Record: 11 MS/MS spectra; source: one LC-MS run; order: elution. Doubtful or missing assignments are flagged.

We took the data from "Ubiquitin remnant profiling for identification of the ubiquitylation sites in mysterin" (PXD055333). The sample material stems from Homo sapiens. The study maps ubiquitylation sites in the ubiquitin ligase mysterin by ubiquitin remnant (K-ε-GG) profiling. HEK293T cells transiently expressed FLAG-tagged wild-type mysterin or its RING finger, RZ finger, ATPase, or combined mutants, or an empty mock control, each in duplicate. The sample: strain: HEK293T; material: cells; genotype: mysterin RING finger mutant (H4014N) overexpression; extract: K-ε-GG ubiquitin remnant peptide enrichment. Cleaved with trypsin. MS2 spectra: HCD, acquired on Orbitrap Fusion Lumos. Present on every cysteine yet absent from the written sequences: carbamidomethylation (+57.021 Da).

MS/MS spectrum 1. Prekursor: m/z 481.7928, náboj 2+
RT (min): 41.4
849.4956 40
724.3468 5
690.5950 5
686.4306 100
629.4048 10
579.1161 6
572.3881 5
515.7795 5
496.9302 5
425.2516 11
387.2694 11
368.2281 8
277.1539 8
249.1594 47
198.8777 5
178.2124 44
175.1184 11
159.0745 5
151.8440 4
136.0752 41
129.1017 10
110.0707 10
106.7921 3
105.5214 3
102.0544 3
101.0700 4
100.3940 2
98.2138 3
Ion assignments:
| m/z | ion |
|---|---|
| 136.0752 | Y immonium |
| 175.1184 | y1 |
| 249.1594 | a2 |
| 277.1539 | b2 |
| 387.2694 | y3 |
| 425.2516 | y6²⁺ |
| 629.4048 | y4 |
| 686.4306 | y5 |
| 849.4956 | y6 |
ID: LYGK[GG]VLR [high, 99%]
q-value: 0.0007
Species: Homo sapiens

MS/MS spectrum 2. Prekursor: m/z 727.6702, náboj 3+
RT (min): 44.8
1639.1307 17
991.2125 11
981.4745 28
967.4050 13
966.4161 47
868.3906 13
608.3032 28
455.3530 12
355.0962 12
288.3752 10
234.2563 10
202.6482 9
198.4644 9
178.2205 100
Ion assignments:
| m/z | ion |
|---|---|
| 608.3032 | y10²⁺ |
| 868.3906 | y7 |
| 966.4161 | b6 |
| 981.4745 | y8 |
ID: YCEK[GG]RDPHLACVAYER [low, 60%]

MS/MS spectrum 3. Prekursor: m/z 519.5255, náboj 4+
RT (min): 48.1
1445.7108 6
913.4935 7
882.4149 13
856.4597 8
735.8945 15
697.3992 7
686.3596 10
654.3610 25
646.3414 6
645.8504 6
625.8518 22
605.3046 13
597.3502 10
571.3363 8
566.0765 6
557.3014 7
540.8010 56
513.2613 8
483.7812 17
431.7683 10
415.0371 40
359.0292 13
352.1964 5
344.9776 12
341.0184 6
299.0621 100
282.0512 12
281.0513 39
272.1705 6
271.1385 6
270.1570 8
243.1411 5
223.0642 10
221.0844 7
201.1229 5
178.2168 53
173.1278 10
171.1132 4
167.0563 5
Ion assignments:
| m/z | ion |
|---|---|
| 272.1705 | y2 |
| 352.1964 | y3-NH3 |
| 483.7812 | y9²⁺ |
| 540.8010 | y10²⁺ |
| 597.3502 | y11²⁺ |
| 605.3046 | b4 |
| 625.8518 | y12²⁺ |
| 645.8504 | y13-NH3²⁺ |
| 654.3610 | y13²⁺ |
| 735.8945 | y14²⁺ |
| 882.4149 | b7 |
ID: AK[GG]YQYGGLNSGRPVTPPR [fairly high, 90%]
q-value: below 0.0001
Species: Homo sapiens

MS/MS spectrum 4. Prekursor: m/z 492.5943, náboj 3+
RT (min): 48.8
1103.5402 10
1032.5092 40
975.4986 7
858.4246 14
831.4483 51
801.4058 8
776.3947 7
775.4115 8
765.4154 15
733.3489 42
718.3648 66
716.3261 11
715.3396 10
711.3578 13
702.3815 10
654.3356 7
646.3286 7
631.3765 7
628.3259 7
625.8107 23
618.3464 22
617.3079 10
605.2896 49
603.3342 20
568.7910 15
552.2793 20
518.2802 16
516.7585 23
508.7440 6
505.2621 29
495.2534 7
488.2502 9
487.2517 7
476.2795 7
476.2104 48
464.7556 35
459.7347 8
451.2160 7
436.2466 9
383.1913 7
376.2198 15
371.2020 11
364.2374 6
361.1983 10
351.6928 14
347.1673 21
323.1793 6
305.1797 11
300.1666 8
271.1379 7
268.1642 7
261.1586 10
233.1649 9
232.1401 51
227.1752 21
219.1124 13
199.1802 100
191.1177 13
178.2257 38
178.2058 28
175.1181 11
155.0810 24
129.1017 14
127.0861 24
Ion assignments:
| m/z | ion |
|---|---|
| 129.1017 | y1-H2O |
| 305.1797 | y3 |
| 376.2198 | y4 |
| 487.2517 | y5-H2O |
| 505.2621 | y5 |
| 617.3079 | y11²⁺ |
| 618.3464 | y6 |
| 711.3578 | b5 |
| 765.4154 | y7 |
| 858.4246 | b6 |
ID: K[GG]HSMLFIEASAK [fairly high, 90%]
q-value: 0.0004
Species: Homo sapiens

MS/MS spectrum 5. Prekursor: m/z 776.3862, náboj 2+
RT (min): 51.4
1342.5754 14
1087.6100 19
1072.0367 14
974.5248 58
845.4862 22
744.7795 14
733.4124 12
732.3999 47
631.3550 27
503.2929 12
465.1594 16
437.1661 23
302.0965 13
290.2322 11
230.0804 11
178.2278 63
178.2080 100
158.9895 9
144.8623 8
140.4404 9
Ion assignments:
| m/z | ion |
|---|---|
| 302.0965 | b3 |
| 437.1661 | a4 |
| 465.1594 | b4 |
| 503.2929 | y4 |
| 631.3550 | y6 |
| 732.3999 | y7 |
| 845.4862 | y8 |
| 974.5248 | y9 |
| 1087.6100 | y10 |
ID: ADDYIEITGAGGK[GG]K [fairly high, 95%] / ADDYIEITGAGGKK[GG] [very low, 5%]
The doubt is over which residue is modified.
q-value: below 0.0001
Species: Homo sapiens

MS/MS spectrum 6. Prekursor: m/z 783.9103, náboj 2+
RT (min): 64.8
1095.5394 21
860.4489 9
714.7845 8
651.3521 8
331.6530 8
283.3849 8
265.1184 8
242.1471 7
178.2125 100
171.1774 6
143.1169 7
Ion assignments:
| m/z | ion |
|---|---|
| 143.1169 | a2 |
| 651.3521 | y4 |
| 1095.5394 | y8 |
ID: IGSTIDDTISK[GG]FR [low, 60%]

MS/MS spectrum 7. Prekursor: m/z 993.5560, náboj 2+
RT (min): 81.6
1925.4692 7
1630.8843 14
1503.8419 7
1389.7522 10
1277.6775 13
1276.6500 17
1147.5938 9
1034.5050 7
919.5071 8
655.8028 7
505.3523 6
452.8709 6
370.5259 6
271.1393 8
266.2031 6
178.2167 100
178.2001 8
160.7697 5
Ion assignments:
| m/z | ion |
|---|---|
| 919.5071 | y8 |
| 1147.5938 | y10 |
| 1276.6500 | y11 |
| 1389.7522 | y12 |
| 1630.8843 | y14 |
ID: IK[GG]QLIELDYLNPGSIR [fairly high, 90%]
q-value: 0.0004
Species: Homo sapiens

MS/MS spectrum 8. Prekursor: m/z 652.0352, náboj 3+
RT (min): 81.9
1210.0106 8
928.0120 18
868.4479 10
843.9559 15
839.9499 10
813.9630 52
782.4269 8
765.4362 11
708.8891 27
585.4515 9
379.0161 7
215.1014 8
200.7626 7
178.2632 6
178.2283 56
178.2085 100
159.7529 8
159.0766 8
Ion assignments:
| m/z | ion |
|---|---|
| 215.1014 | b2 |
| 708.8891 | y11²⁺ |
| 765.4362 | y12²⁺ |
| 813.9630 | y13²⁺ |
| 928.0120 | y15²⁺ |
ID: VDLPLAVLSK[GG]MDINRR [fairly high, 90%]
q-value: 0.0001
Species: Homo sapiens

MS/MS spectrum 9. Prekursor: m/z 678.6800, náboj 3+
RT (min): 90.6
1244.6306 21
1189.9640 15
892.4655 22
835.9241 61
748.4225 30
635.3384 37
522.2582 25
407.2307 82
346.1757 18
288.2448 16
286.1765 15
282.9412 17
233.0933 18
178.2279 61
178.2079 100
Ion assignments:
| m/z | ion |
|---|---|
| 233.0933 | b2-H2O |
| 346.1757 | b3-H2O |
| 407.2307 | y3 |
| 522.2582 | y4 |
| 635.3384 | y5 |
| 748.4225 | y6 |
| 835.9241 | y13²⁺ |
| 892.4655 | y14²⁺ |
| 1244.6306 | y10 |
ID: YSLPSK[GG]FSDFLLDPYK [fairly high, 90%]
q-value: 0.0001
Species: Homo sapiens

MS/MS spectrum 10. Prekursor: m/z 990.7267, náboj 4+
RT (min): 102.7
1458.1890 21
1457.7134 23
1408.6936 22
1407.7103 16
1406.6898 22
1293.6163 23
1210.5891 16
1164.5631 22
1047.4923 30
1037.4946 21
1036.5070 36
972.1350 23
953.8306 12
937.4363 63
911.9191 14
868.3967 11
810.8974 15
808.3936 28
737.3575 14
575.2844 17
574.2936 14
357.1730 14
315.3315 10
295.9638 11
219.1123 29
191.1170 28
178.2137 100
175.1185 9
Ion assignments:
| m/z | ion |
|---|---|
| 175.1185 | y1 |
| 191.1170 | a2 |
| 219.1123 | b2 |
| 574.2936 | y5 |
| 575.2844 | b5 |
| 737.3575 | y6 |
| 808.3936 | y7 |
| 937.4363 | y8 |
| 1036.5070 | y9 |
| 1047.4923 | b9 |
| 1164.5631 | y10 |
| 1293.6163 | y11 |
| 1406.6898 | y12 |
ID: AFLDQMNNLPCAMHQIGDVK[GG]GVLEQVEAYQAEAR [fairly high, 90%]
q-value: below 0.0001
Species: Homo sapiens

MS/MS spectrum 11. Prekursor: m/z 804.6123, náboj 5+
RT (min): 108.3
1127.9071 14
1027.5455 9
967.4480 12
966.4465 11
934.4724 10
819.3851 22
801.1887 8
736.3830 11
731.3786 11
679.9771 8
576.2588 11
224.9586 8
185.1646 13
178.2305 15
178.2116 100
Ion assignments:
| m/z | ion |
|---|---|
| 185.1646 | a2 |
| 576.2588 | y5 |
| 819.3851 | y8 |
| 934.4724 | b17²⁺ |
| 966.4465 | y9 |
| 967.4480 | y9 isotope |
ID: IVDAK[GG]AIFTGHSAVVEDVAWHLLHESLFGSVADDQK [low, 60%]